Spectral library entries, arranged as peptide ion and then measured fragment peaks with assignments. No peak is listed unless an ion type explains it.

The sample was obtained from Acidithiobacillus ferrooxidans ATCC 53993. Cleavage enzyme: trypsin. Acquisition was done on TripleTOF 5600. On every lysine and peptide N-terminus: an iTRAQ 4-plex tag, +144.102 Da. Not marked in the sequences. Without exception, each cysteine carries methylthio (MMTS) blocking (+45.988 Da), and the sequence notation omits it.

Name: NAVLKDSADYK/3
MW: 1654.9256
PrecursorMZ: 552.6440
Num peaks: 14
145.109 27 cleaved tag
285.155 11 y3^2
291.220 36 y1
302.195 9 a2
401.269 28 a3
454.281 100 y2
569.303 24 y3
640.351 9 y4
727.375 42 y5
842.405 16 y6
1114.584 4 y7
1202.686 18 b9
1227.677 23 y8
1397.773 15 y10
Confidence: 0.99

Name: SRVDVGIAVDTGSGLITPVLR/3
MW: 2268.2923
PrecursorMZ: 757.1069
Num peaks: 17
145.109 25 cleaved tag
175.119 59 y1
484.317 35 y4
602.338 45 b4
698.451 89 y6
741.411 25 b6-17
843.516 48 a7
868.539 86 y8
871.498 37 b7
933.512 28 b18-17^2
942.548 100 b8
955.581 39 y9
1012.595 40 y10
1041.600 29 b9
1156.642 76 b10
1228.681 57 y12
1440.756 26 b14-18
Confidence: 0.99

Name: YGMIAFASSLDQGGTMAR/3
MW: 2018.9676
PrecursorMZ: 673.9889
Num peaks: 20
120.083 60 F immonium
136.076 17 Y immonium
175.120 18 y1
468.236 48 a3
496.232 93 b3
535.265 16 y5
575.251 11 y6-17
592.282 40 y6
609.317 64 b4
680.346 100 b5
702.339 9 y7-18
703.315 23 y7-17
819.378 11 y16-18^2
827.420 29 b6
835.356 40 y8
898.477 21 b7
948.445 15 y9
1035.491 29 y10
1104.504 9 y11-18
1122.521 23 y11
Confidence: 0.99

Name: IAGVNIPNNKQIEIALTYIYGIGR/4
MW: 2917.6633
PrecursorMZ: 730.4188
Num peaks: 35
136.078 17 Y immonium
175.121 6 y1
230.200 8 a1
258.196 9 b1
329.229 7 b2
334.174 5 internal IYG
386.251 32 b3
402.243 27 y4
457.324 14 a4
485.317 33 b4
515.301 6 internal NKQ
548.278 9 y5-17
565.307 47 y5
571.362 9 a5
598.338 16 internal PNNK
599.358 100 b5
643.383 6 internal KQIE
655.388 5 b10^2
661.352 4 y6-17
678.382 37 y6
712.441 36 b6
726.392 41 internal PNNKQ
824.433 6 y7-17
839.480 13 internal PNNKQI
841.447 40 y7
942.489 41 y8
1037.573 7 b9
1055.577 17 y9
1108.622 4 y10-18
1126.618 14 y10
1239.682 4 y11
1437.824 13 b11
1550.884 7 b12
1679.938 27 b13
1864.078 7 b15
Confidence: 0.99

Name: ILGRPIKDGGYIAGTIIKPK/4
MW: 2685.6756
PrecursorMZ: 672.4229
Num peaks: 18
258.191 7 b1
291.216 36 y1
370.253 19 y2-18
387.276 10 y4^2
388.264 100 y2
502.271 4 internal KDGG
567.372 9 b4-17
598.359 8 internal PIKD
660.459 15 y3
1115.729 4 y8
1181.745 19 b8
1267.792 5 a10
1295.792 21 b10
1430.862 9 a11
1458.852 34 b11
1642.963 11 b13
1700.007 12 b14
2299.403 8 b18
Confidence: 0.99